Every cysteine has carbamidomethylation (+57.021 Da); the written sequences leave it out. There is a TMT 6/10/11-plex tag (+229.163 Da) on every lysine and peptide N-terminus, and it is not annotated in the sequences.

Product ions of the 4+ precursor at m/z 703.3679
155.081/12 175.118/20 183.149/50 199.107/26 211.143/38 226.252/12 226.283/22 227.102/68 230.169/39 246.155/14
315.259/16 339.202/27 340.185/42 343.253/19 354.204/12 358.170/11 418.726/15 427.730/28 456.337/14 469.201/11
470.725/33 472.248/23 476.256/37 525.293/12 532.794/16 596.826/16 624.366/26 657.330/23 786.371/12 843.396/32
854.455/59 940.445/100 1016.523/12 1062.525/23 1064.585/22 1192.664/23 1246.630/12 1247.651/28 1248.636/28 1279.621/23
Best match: GHTVTEPIQPLEPELPGEGQPEAR
Conf.: near certain
Formula: C120[13C]4H197N32[15N]O41; Precursor mass error: -0.9 ppm; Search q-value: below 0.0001; Taxon: Homo sapiens; Measured neutral mass: 2809.442 Da
Matched peaks:
175.118 → y1 +R
246.155 → y2 +A
472.248 → y4 +PE
657.330 → y6 +GQ
786.371 → y7 +E
843.396 → y8 +G
940.445 → y9 +P
470.725 → y9^2
1279.621 → y12 +PEL
525.293 → b3 +GHT
624.366 → b4 +V
854.455 → b6 +TE
427.730 → b6^2
476.256 → b7^2 +P
1064.585 → b8 +I
532.794 → b8^2
596.826 → b9^2 +Q
358.170 → y3-NH3
354.204 → b5-H2O^2
418.726 → b6-H2O^2
155.081 → int(PG)
183.149 → int(PI-CO)
199.107 → int(EP-CO)
211.143 → int(PI)
227.102 → int(EP)
339.202 → int(PIQ)
340.185 → int(EPI)
469.201 → int(PGEGQ)
230.169 → intact tag

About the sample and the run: Organism(s): Homo sapiens. Recorded for this sample: strain: SaOS-2; material: osteosarcoma cells; tmt mix: MST4 overexpression and empty vector control, three replicates each. Digest: trypsin. Acquired on Orbitrap Fusion with HCD.